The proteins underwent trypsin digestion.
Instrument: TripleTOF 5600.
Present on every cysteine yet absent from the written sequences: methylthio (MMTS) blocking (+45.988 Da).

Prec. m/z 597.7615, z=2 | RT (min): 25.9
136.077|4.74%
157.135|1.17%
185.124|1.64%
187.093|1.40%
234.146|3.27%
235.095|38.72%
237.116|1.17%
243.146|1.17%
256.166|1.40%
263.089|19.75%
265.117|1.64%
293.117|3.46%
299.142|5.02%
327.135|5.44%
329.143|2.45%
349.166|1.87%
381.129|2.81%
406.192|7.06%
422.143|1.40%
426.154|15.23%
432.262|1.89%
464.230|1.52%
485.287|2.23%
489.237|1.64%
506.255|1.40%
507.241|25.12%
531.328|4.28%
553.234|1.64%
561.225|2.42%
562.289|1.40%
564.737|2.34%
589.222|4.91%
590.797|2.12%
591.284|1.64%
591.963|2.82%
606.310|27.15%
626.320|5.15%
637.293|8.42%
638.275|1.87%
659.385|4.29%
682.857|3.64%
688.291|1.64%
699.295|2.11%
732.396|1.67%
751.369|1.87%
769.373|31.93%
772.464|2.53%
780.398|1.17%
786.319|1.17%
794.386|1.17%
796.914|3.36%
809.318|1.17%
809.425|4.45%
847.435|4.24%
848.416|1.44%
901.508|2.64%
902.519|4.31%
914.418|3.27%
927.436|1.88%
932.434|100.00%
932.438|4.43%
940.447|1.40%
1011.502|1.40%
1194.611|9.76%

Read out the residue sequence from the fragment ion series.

Precursor at m/z 597.7615 and 2+, hence neutral mass 1193.508 Da.

Stepping through the y ions from the C-terminus, beginning from water plus a proton (19.018):
y2 234.146: +215.128 = a gap that may be K + S (this step gives no order)
y3 349.166: +115.020 = D
y4 406.192: +57.026 = G
y5 507.241: +101.049 = T
y6 606.310: +99.069 = V
y7 769.373: +163.063 = Y
y8 932.438: +163.065 = Y
Difference between MH+ and the last y ion: 262.08 = a gap that may be C(+45.99) + L/I, or D + F, or D + M(+15.99), or M + M (this step gives no order)

b fragments, read from the N-terminus, starting with one proton (1.007):
b2 263.089: +262.082 = a gap that may be C(+45.99) + L/I, or D + F, or D + M(+15.99), or M + M (this step gives no order)
b3 426.154: +163.065 = Y
b4 589.222: +163.068 = Y
b5 688.291: +99.069 = V

These steps get as far as [262.082 Da]YYVTGD[215.128 Da], leaving the gaps open.

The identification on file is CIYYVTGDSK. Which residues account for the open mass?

262.082 Da is C(mmts)I, whose residues add up to 262.081.
215.128 Da is SK, whose residues add up to 215.127.
Its calculated mass is 1193.510 Da, and the precursor gives 1193.508.

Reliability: 99%
Fragment annotation: a2 = 235.095 | y7 = 769.373 | y6 = 606.310 | y5 = 507.241 | b2 = 263.089 | b3 = 426.154 | y4 = 406.192 | int. YY = 327.135 | int. YY-CO = 299.142 | b4 = 589.222 | imm Y = 136.077 | y8 = 932.438 | y2 = 234.146 | y8-H2O = 914.418 | a4 = 561.225 | y3 = 349.166 | y7-H2O = 751.369 | y5-H2O = 489.237 | b5 = 688.291